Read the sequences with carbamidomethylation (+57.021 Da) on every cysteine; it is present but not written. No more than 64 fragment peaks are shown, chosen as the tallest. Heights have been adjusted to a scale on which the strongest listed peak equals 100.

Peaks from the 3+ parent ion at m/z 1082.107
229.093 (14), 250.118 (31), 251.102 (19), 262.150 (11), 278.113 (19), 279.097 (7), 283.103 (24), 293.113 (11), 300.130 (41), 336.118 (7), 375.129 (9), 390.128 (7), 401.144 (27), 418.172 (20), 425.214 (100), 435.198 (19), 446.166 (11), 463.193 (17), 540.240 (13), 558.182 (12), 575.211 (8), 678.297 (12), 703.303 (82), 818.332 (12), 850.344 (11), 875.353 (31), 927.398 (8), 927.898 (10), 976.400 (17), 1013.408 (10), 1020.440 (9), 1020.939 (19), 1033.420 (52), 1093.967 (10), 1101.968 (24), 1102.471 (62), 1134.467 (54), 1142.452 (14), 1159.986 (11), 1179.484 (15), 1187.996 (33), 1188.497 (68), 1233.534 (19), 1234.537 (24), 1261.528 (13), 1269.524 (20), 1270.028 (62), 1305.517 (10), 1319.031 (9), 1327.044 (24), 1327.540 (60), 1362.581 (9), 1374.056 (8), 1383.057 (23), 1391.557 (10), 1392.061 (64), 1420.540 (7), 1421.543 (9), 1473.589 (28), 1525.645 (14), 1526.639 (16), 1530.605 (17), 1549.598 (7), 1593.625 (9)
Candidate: ANNYEDYGDYWRGDYEVTGTGDYDYSR
Confidence: 99%
Mods: none
Chemical formula: C142H186N36O53
Explained intensity: 69%
Bond coverage: 20 of 26
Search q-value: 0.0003
Annotation:
internal NN: 229.093
internal NY-CO: 250.118
internal YS: 251.102
y2: 262.150
internal NY: 278.113
internal DY: 279.097
b3-NH3: 283.103
internal YE: 293.113
b3: 300.130
internal DYG: 336.118
y3: 425.214
a4: 435.198
b4-NH3: 446.166
b4: 463.193
y4: 540.240
b5-NH3: 575.211
y5: 703.303
y6: 818.332
y7: 875.353
y16^2: 927.398
y16^2 M+1: 927.898
y8: 976.400
y17^2: 1020.440
y17^2 M+1: 1020.939
y9: 1033.420
y18^2: 1101.968
y10: 1134.467
y20-NH3^2: 1179.484
y20^2: 1187.996
y20^2 M+1: 1188.497
y11: 1233.534
y11 M+1: 1234.537
y21^2: 1269.524
y22^2: 1327.044
y22^2 M+1: 1327.540
y12: 1362.581
y23-NH3^2: 1383.057
y23^2: 1391.557
y13: 1525.645
y13 M+1: 1526.639

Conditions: For digestion, trypsin was used. Run on Q Exactive, fragmented with HCD.